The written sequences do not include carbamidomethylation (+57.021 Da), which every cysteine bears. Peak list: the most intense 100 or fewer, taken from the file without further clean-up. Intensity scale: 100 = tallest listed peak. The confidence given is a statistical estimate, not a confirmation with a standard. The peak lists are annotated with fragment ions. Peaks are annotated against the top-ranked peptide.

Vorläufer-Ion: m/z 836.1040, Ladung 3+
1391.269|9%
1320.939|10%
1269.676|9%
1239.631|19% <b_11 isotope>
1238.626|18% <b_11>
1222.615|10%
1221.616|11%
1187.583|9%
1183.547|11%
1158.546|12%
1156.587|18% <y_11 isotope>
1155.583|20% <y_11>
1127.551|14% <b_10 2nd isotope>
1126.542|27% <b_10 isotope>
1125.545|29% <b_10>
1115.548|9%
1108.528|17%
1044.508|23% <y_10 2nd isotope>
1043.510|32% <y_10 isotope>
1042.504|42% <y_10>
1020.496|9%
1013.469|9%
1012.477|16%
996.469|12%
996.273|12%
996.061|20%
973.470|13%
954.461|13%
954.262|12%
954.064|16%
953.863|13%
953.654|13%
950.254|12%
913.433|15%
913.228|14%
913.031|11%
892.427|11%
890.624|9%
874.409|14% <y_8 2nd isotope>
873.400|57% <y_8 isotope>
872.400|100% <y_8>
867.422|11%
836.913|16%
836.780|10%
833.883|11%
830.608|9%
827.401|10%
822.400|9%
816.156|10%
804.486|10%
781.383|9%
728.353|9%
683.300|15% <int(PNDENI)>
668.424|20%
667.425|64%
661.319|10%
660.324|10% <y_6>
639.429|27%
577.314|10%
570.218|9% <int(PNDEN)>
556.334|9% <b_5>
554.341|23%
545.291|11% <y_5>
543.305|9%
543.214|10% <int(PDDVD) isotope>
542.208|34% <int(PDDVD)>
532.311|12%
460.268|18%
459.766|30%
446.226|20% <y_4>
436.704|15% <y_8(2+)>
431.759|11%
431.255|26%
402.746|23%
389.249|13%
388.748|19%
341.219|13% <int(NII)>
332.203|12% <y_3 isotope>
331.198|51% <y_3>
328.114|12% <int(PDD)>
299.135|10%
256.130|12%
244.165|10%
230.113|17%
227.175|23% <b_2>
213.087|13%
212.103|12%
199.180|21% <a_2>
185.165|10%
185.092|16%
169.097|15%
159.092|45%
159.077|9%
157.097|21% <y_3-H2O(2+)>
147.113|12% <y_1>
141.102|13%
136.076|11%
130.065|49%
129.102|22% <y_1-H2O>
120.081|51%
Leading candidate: ILTLDPNDENIILGIPDDVDPSK
Confidence: very strong
Other possibilities: none
Mods: none; Monoisotopic mass: 2505.2850 Da; Error: +2.1 ppm; Intensity explained: 41%; Protein match: Transcription initiation factor TFIID subunit 1 (LOC113491941, A0A7E5V9L8); Species: Trichoplusia ni; Precursor neutral mass: 2505.290 Da

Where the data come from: The sample is from Trichoplusia ni. Experimental condition: strain: High Five cells; material: purified recombinant human UBR4/KCMF1/CALM1 complex with copurified insect proteins; extract: HisTrap affinity and size-exclusion purification. Proteolysis was carried out with trypsin. Acquired on Orbitrap Exploris 480 with HCD.